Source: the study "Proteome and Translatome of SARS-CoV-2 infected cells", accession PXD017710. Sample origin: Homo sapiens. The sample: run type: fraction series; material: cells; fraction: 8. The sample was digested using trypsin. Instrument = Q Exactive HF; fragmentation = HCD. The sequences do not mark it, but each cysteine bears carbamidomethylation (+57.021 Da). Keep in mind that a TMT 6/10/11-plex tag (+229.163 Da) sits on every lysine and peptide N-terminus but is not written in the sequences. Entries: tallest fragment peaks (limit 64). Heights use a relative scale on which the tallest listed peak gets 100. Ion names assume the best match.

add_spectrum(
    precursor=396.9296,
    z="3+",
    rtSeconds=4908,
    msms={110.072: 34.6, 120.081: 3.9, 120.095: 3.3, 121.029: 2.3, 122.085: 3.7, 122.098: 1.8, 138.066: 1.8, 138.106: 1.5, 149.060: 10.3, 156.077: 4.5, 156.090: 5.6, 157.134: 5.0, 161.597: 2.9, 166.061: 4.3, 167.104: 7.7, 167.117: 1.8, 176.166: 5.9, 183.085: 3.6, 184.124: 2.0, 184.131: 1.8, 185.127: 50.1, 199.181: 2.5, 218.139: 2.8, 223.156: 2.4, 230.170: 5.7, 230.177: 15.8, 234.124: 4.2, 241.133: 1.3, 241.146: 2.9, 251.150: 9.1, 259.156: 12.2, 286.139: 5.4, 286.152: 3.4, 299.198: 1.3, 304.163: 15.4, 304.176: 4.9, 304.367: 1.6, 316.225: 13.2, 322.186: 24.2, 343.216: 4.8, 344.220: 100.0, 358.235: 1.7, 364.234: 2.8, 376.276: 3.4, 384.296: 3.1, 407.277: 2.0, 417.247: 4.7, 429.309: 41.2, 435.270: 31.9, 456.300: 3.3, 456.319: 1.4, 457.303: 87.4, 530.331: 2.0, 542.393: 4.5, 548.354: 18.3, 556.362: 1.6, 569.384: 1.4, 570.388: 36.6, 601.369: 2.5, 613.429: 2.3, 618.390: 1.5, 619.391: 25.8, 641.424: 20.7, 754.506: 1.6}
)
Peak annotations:
y1 +K	376.28
y3 +AT	548.35
y4 +A	619.39
b1 +N	344.22
b2 +L	457.30
b3 +I	570.39
b4 +A	641.42
y5-NH3 2+	358.24
a1	316.23
a2	429.31
a3	542.39
a4	613.43
whole tag	230.17
Best candidate: NLIAATK (confidence 75%) or another sequence or form (confidence 25%)
Precursor neutral mass: 1187.767 Da